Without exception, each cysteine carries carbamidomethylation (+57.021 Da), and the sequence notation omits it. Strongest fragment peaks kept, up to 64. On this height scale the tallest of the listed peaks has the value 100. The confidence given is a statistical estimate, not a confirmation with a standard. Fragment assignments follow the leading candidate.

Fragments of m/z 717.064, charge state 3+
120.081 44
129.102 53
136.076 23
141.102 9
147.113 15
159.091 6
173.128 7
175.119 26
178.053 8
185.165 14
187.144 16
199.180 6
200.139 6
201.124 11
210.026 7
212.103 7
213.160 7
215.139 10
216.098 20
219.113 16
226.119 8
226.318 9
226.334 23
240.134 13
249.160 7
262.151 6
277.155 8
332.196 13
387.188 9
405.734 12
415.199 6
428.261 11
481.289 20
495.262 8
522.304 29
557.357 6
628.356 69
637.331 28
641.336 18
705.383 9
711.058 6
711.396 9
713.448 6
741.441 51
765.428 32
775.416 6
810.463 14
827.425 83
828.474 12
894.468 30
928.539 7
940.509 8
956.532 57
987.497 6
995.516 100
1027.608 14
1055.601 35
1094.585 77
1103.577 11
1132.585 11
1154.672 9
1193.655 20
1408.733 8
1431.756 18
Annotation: {"175.12": "y1 +R", "262.15": "y2 +S", "522.30": "y4 +FL", "637.33": "y5 +D", "765.43": "y6 +K", "894.47": "y7 +E", "995.52": "y8 +T", "1094.59": "y9 +V", "1193.66": "y10 +V", "1408.73": "y12 +SQ", "481.29": "b4", "628.36": "b5 +F", "741.44": "b6 +I", "828.47": "b7 +S", "956.53": "b8 +Q", "1055.60": "b9 +V", "1154.67": "b10 +V", "810.46": "b7-H2O", "405.73": "b7-H2O(2+)", "713.45": "a6", "928.54": "a8", "1027.61": "a9", "711.06": "prec-H2O(3+)", "711.40": "prec-NH3(3+)", "173.13": "internal IS-CO", "201.12": "internal IS", "216.10": "internal SQ", "226.12": "internal QP", "120.08": "immonium F"}
Matches:
  RQPVFISQVVTEKDFLSR | confident
Modified residues: none
Matched intensity: 61%
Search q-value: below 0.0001
From protein: Protein transport protein Sec31A (Sec31a, Q9Z2Q1)
Residues: 423-440
Measured neutral mass: 2148.170 Da
Apparently also in the isolation window: FAIYLPPQAESAK [z=2] - y1 147.11, b2 219.11, b3 332.20, b4 495.26, y8 827.43, y9 940.51, y10 1103.58

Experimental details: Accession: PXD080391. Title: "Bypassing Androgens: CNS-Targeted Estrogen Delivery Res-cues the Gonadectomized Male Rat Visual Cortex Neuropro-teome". The material is from Rattus norvegicus. Experimental condition: strain: Brown Norway; material: visual cortex. Protease for the digest: trypsin. MS instrument: Orbitrap Exploris 480.